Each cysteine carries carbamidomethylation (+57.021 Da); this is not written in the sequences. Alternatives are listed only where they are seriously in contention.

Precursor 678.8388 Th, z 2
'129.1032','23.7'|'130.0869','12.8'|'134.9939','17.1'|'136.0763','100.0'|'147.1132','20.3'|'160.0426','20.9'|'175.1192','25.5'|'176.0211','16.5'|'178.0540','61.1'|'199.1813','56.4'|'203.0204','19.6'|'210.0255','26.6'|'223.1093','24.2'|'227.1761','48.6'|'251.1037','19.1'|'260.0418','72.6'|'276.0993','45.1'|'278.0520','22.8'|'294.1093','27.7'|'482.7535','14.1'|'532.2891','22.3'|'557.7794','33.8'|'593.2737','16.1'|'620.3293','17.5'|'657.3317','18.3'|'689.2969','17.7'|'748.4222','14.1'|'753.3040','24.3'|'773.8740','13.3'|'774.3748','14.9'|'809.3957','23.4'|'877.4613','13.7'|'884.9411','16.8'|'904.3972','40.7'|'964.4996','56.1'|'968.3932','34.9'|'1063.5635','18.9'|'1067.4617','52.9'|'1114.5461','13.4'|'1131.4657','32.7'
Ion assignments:
y1: 147.1132
y6: 620.3293
y7: 748.4222
y8: 877.4613
y9: 964.4996
y9++: 482.7535
y10: 1063.5635
y10++: 532.2891
b2: 294.1093
y1-H2O: 129.1032
y1-NH3: 130.0869
b2-H2O: 276.0993
immonium Y: 136.0763
Proposed peptide: [Carbamyl]-SYVSEKDVTSAK 0.80
Measured neutral mass: 1355.663 Da

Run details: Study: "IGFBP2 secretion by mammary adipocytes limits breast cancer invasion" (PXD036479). Sample: Homo sapiens. Recorded for this sample: material: conditioned medium; extract: GFP-trap immunoprecipitation after DTBP cross-linking. Protease for the digest: trypsin. Spectra were recorded on Q Exactive HF using HCD fragmentation.